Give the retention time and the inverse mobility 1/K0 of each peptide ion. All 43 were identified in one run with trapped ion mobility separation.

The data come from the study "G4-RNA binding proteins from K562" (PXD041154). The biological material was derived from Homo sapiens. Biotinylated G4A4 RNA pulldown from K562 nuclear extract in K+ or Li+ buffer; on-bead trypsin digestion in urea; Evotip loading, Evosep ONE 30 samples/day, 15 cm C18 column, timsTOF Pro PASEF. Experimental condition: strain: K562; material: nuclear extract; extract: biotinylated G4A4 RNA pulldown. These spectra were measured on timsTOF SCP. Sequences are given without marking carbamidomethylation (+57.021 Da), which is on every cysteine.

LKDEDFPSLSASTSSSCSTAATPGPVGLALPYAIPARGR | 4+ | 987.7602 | 33.5 min | 1.155
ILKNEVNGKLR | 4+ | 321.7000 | 10.9 min | 0.680
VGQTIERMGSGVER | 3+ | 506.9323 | 15.3 min | 0.763
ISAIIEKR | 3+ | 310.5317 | 12.5 min | 0.683
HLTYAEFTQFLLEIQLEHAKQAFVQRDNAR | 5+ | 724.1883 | 40.9 min | 0.941
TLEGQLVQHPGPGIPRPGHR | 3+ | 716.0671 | 18.0 min | 0.916
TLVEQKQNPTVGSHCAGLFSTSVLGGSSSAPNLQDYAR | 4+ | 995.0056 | 30.0 min | 1.176
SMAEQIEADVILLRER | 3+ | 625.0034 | 40.4 min | 0.865
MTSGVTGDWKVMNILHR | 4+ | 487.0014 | 29.6 min | 0.787
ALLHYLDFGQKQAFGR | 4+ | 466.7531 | 29.1 min | 0.759
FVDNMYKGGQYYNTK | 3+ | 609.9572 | 19.2 min | 0.843
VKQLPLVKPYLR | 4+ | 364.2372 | 20.5 min | 0.725
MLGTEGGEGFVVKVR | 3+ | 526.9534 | 24.1 min | 0.846
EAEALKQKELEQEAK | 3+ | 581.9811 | 12.5 min | 0.843
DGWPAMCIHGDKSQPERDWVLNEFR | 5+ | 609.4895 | 33.0 min | 0.895
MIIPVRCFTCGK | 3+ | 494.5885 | 25.5 min | 0.785
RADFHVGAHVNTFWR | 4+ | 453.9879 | 21.9 min | 0.822
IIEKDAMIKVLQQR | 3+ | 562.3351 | 23.7 min | 0.852
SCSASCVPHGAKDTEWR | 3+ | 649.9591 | 13.3 min | 0.899
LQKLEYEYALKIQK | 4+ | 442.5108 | 22.6 min | 0.759
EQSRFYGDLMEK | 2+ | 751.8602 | 21.7 min | 1.012
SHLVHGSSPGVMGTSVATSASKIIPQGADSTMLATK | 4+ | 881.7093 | 26.9 min | 1.115
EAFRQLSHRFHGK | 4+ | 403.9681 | 12.2 min | 0.675
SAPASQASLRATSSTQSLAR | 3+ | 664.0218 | 15.2 min | 0.934
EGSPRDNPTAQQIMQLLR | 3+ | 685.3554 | 34.7 min | 0.826
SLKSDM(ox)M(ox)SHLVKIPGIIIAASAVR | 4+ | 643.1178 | 29.9 min | 0.943
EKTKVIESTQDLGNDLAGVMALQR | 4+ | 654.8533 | 32.5 min | 0.884
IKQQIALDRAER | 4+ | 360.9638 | 12.1 min | 0.723
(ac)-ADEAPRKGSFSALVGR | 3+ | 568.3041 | 21.7 min | 0.792
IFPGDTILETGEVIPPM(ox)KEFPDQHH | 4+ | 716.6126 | 32.0 min | 0.913
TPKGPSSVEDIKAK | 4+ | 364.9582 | 11.3 min | 0.733
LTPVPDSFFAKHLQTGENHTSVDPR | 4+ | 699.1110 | 24.2 min | 0.981
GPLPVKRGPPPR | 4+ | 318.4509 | 9.7 min | 0.667
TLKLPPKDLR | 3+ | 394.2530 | 14.1 min | 0.777
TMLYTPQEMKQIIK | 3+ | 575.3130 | 28.2 min | 0.834
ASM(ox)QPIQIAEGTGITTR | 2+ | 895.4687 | 23.7 min | 1.100
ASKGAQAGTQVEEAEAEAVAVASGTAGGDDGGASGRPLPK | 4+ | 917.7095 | 31.0 min | 1.140
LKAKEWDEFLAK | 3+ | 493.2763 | 23.9 min | 0.768
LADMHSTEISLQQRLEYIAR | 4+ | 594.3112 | 33.0 min | 0.834
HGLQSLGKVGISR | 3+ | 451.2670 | 15.9 min | 0.771
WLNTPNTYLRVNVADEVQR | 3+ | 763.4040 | 30.3 min | 0.944
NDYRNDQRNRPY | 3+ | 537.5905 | 9.5 min | 0.783
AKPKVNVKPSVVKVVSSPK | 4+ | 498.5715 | 12.0 min | 0.830